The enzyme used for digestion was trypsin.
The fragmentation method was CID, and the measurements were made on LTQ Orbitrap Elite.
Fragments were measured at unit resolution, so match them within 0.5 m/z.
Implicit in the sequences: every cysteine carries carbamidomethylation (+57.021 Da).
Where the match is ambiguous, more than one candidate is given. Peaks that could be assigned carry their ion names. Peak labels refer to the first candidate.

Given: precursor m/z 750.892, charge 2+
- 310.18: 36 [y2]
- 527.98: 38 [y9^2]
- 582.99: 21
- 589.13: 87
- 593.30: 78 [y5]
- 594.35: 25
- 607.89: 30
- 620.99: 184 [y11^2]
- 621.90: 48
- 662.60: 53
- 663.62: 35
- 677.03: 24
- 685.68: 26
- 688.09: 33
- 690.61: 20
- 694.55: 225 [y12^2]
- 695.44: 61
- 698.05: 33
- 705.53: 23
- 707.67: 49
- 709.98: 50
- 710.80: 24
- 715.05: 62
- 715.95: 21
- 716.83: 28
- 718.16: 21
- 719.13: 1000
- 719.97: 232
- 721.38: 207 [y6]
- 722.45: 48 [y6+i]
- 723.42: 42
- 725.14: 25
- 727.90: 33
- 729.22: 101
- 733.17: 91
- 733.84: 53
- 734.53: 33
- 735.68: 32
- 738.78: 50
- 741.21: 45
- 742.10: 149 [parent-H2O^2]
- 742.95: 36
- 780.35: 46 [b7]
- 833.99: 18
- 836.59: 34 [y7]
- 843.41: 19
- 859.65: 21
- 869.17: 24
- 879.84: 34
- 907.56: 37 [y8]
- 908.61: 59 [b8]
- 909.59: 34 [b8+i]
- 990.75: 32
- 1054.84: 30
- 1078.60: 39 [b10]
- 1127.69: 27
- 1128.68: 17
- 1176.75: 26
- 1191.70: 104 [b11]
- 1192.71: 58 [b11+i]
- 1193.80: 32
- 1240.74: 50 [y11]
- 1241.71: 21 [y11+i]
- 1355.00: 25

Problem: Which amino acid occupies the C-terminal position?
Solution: Lysine, symbol K.

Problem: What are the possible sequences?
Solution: IFGEM(ox)ADKGLIYK
Estimated confidence: 0.99

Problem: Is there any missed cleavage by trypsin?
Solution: 1; cleavage was missed after K8.

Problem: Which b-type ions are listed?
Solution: b7, b8, b10 and b11.

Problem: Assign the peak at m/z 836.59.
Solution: m/z 836.59: y7, the last 7 residues (DKGLIYK), charge 1+.